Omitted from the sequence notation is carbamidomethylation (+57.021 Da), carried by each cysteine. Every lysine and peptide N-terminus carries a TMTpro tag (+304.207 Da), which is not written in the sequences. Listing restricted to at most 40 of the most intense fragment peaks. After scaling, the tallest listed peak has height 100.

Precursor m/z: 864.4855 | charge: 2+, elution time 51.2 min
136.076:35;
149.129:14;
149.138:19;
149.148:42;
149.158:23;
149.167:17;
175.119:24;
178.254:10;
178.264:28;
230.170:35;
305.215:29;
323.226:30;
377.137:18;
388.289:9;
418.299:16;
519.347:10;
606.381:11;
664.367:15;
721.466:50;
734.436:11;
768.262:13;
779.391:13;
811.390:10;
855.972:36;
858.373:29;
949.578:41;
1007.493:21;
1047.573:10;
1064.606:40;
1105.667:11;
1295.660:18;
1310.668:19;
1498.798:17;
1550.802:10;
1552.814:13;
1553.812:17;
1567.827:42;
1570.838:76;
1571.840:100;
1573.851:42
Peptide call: LMDDLDRNK
Certainty: almost certain
Modified residues: only the fixed ones
Molecular formula: C61[13C]14H128N16[15N]4O23S
Theoretical neutral mass: 1726.9533 Da
Error: +1.8 ppm
Cleavages seen: 4 of 8
Protein match: Protein S100-A6 (S100a6, P14069)
Location: 56-64
Taxon: Mus musculus
Measured neutral mass: 1726.956 Da
Matched peaks:
m/z 721.466: y3
m/z 949.578: y5
m/z 1064.606: y6
m/z 855.972: precursor-NH3 2+
m/z 305.215: intact tag
m/z 1310.668: y8
m/z 418.299: b1
m/z 664.367: b3
m/z 779.391: b4
m/z 1047.573: y6-NH3

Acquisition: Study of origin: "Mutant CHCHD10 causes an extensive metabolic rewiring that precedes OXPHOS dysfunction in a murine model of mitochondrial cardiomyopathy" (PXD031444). Material from Mus musculus was analysed. The sample: material: heart. The protease here was trypsin. Peptides were fragmented with HCD and the spectra were recorded on Orbitrap Fusion Lumos.